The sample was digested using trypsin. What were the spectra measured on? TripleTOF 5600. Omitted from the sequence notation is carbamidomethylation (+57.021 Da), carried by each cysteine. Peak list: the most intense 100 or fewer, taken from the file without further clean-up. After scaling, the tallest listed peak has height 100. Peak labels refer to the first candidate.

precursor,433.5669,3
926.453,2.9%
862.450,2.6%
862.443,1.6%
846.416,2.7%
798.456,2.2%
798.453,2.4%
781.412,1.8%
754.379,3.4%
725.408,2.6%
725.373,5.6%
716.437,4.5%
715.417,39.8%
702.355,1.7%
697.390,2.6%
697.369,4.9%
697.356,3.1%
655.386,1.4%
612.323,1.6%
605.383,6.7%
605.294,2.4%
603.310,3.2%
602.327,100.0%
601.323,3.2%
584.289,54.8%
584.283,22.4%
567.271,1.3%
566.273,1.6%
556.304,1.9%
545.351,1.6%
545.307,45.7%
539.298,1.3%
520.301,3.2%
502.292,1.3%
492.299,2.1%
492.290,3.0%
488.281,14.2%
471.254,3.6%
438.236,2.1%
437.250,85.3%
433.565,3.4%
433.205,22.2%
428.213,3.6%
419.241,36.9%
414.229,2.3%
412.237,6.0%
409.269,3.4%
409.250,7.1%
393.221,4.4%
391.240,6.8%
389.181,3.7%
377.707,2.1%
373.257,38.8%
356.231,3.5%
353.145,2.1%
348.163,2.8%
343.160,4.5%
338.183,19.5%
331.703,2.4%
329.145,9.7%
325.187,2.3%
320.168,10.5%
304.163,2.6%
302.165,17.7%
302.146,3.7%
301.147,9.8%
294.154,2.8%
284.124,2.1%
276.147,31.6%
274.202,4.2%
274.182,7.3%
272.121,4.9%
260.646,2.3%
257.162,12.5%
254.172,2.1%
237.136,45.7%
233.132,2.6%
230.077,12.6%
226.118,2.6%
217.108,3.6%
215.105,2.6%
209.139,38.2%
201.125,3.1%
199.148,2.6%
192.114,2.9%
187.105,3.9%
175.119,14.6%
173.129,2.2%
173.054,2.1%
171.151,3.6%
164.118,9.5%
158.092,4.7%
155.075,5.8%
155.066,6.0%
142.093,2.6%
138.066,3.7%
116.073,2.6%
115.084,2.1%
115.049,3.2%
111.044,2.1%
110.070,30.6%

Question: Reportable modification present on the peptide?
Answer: Yes (oxidation on M5).

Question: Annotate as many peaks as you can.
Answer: 175.119 is y(1); 274.182 is y(2); 373.257 is y(3); 488.281 is y(4); 545.307 is y(5); 602.327 is y(6); 715.417 is y(7); 862.443 is y(8); 237.136 is b(2); 338.183 is b(3); 437.250 is b(4); 584.283 is b(5); 697.369 is b(6); 754.379 is b(7); 377.707 is b(7)²⁺; 926.453 is b(9); 158.092 is y(1)-NH3; 257.162 is y(2)-NH3; 356.231 is y(3)-NH3; 471.254 is y(4)-NH3; 697.390 is y(7)-H2O; 798.453 is y(8)-CH4SO; 320.168 is b(3)-H2O; 419.241 is b(4)-H2O; 566.273 is b(5)-H2O; 209.139 is a(2); 412.237 is precursor-CH4SO³⁺; 433.565 is precursor³⁺; 115.049 is GG internal; 173.129 is VT-CO internal; 201.125 is VT internal; 215.105 is DV internal; 230.077 is GGD internal; 329.145 is GGDV internal; 343.160 is LGGD internal; 110.070 is H immonium

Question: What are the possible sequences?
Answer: HVTVM(+15.99)LGGDVVR (prob. 99%)

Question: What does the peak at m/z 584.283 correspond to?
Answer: For m/z 584.283, the assignment is b(5): the first 5 residues (HVTVM), charge 1+.

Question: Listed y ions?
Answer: y1, y2, y3, y4, y5, y6, y7 and y8.

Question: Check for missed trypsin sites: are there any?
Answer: No, none.